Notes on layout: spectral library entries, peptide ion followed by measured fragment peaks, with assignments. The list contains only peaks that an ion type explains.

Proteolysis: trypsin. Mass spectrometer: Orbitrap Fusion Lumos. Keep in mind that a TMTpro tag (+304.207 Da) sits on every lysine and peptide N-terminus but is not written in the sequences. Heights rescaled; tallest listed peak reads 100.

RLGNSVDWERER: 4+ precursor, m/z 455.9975
m=159.091 i=9 <imm. W>; m=175.118 i=11 <y_1>; m=230.634 i=11 <y_3²⁺>; m=231.160 i=3 <b_1²⁺>; m=304.161 i=4 <y_2>; m=305.214 i=6 <intact tag>; m=373.234 i=4 <b_4²⁺>; m=379.681 i=7 <y_5-NH3²⁺>; m=388.195 i=100 <y_5²⁺>; m=416.750 i=10 <b_5²⁺>
m=443.235 i=10 <y_3-NH3>; m=445.707 i=7 <y_6²⁺>; m=523.798 i=64 <b_7²⁺>; m=572.277 i=14 <y_4-NH3>; m=614.392 i=4 <b_3-NH3>; m=624.290 i=14 <y_10²⁺>; m=672.317 i=4 <y_11-NH3²⁺>; m=680.832 i=12 <y_11²⁺>; m=758.357 i=6 <y_5-NH3>; m=873.378 i=10 <y_6-NH3>
Confidence in the match: 99%

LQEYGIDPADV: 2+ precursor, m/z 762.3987
m=284.124 i=80 <internal-DPA>; m=286.141 i=15 <y_3-H2O>; m=305.214 i=49 <intact tag>; m=390.301 i=17 <a_1>; m=399.152 i=25 <internal-DPAD>; m=401.203 i=64 <y_4>; m=418.298 i=39 <b_1>; m=546.356 i=34 <b_2>; m=675.400 i=68 <b_3>; m=810.462 i=21 <a_4>
m=838.464 i=43 <b_4>; m=895.481 i=100 <b_5>; m=1008.571 i=26 <b_6>; m=1123.593 i=94 <b_7>
Confidence in the match: 99%

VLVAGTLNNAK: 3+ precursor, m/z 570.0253
m=305.213 i=45 <intact tag>; m=404.282 i=49 <b_1>; m=451.319 i=90 <y_1>; m=505.329 i=36 <y_2-NH3>; m=517.366 i=100 <b_2>; m=522.355 i=46 <y_2>; m=616.435 i=99 <b_3>; m=636.398 i=30 <y_3>; m=687.470 i=42 <b_4>; m=733.416 i=52 <y_4-NH3>
m=744.492 i=52 <b_5>; m=750.443 i=37 <y_4>; m=827.527 i=31 <b_6-H2O>; m=845.540 i=25 <b_6>
Confidence in the match: 99%